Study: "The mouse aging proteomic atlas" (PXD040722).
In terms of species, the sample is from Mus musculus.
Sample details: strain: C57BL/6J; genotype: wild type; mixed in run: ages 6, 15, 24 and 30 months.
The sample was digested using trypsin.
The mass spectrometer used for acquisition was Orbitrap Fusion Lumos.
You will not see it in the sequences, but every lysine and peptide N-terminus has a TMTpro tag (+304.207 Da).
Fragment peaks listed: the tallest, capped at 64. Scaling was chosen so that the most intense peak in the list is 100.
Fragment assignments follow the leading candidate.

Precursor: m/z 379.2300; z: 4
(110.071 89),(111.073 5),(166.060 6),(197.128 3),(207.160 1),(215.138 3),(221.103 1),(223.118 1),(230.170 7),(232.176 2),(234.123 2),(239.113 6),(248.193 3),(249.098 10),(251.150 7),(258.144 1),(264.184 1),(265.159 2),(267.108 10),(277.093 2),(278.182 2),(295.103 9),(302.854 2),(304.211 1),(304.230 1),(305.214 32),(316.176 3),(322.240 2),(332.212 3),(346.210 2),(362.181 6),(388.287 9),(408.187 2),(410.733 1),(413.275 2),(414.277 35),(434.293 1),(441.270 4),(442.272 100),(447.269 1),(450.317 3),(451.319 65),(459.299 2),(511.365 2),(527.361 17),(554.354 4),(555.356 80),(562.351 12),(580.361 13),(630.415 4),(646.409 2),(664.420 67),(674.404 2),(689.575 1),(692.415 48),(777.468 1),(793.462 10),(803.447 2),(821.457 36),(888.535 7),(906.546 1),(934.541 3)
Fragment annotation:
- 451.319: y1+ +K
- 580.361: y2+ +E
- 442.272: b1+ +H
- 555.356: b2+ +I
- 278.182: b2++
- 692.415: b3+ +H
- 821.457: b4+ +E
- 934.541: b5+ +L
- 434.293: y1-NH3+
- 562.351: y2-H2O+
- 674.404: b3-H2O+
- 803.447: b4-H2O+
- 414.277: a1+
- 527.361: a2+
- 664.420: a3+
- 793.462: a4+
- 906.546: a5+
- 239.113: int. HE-CO
- 249.098: int. HE-H2O
- 251.150: int. IH
- 267.108: int. HE
- 110.071: immonium H
- 305.214: tag ion
- 111.073: immonium H iso1
Rank 1: HIHELEK, 99%
Modifications: only the fixed ones; Precursor mass error: -0.0 ppm; Measured neutral mass: 1512.891 Da